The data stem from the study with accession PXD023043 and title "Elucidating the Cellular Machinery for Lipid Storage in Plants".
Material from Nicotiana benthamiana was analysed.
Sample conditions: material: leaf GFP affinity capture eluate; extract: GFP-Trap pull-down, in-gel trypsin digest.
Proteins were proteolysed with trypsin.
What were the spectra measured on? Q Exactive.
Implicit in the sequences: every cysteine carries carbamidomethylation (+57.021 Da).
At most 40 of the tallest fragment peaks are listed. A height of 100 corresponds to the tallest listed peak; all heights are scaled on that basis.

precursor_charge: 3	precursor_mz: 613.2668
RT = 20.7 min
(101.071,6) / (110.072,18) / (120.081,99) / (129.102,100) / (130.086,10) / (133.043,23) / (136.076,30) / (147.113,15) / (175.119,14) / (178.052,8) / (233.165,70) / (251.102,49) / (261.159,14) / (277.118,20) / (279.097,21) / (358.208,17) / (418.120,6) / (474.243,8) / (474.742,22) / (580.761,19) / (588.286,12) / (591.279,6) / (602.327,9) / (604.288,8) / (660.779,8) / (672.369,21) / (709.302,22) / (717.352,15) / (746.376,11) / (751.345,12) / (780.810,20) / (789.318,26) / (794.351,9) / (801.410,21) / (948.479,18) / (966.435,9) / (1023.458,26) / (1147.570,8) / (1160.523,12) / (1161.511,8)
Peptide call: FICPCHGSQYNNQGR (prob. 99%)
Precursor error: +0.1 ppm; Cleavages seen: 10 of 14; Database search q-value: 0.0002
Assigned peaks: 175.12: y1 +R, 474.24: y4 +NQG, 588.29: y5 +N, 751.35: y6 +Y, 966.44: y8 +SQ, 1023.46: y9 +G, 1160.52: y10 +H, 580.76: y10 2+, 660.78: y11 2+ +C, 709.30: y12 2+ +P, 789.32: y13 2+ +C, 261.16: b2 +FI, 780.81: y13-NH3 2+, 233.17: a2, 418.12: int. CPC, 101.07: Imm-Q, 110.07: Imm-H, 120.08: Imm-F, 133.04: Imm-C(cam), 136.08: Imm-Y